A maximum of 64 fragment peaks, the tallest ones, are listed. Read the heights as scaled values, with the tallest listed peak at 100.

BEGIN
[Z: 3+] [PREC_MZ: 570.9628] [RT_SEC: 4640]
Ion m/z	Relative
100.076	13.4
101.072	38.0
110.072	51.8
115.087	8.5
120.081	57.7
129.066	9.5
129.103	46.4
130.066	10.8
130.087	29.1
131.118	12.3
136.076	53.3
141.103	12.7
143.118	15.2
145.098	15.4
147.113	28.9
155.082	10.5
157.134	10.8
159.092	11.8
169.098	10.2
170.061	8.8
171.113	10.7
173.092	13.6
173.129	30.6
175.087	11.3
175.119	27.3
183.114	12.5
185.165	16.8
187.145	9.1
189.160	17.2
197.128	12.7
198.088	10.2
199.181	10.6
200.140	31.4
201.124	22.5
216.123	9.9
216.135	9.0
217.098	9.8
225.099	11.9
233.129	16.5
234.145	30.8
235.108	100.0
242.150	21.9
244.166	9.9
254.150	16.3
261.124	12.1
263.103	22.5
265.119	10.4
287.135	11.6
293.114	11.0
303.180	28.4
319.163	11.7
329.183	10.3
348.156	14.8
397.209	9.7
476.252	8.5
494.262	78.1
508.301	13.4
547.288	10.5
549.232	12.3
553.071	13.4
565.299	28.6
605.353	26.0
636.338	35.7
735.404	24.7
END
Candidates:
1. DFGSAAVSLQVAAPYSK, probability 0.99
Modified residues: none
Formula: C77H119N19O25
Theoretical neutral mass: 1709.8625 Da
Error: +2.4 ppm
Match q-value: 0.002
Protein: CD276 antigen (CD276, Q5ZPR3)
Neutral mass: 1709.867 Da
Order not fixed by the main ion series: D1-F2, G3-A6, V7-Q10
Peak identities:
y1	147.113
y2	234.145
y3	397.209
y4	494.262
y5	565.299
y6	636.338
y7	735.404
b2	263.103
b6	549.232
y1-H2O	129.103
y1-NH3	130.087
y2-H2O	216.135
y4-H2O	476.252
y5-H2O	547.288
a2	235.108
int AP-CO	141.103
int AV-CO	143.118
int AP	169.098
int AV	171.113
int SL-CO	173.129
int SL-H2O	183.114
int SL	201.124
int PY-CO	233.129
int LQ	242.150
int PY	261.124
int GSAA	287.135
int SLQ	329.183
int PYS	348.156
Q immonium	101.072
F immonium	120.081
Y immonium	136.076

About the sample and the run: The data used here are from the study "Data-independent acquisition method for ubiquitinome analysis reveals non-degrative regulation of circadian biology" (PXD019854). The analysed material came from Homo sapiens. Digest: trypsin. Note that the data were acquired on Q Exactive with HCD fragmentation.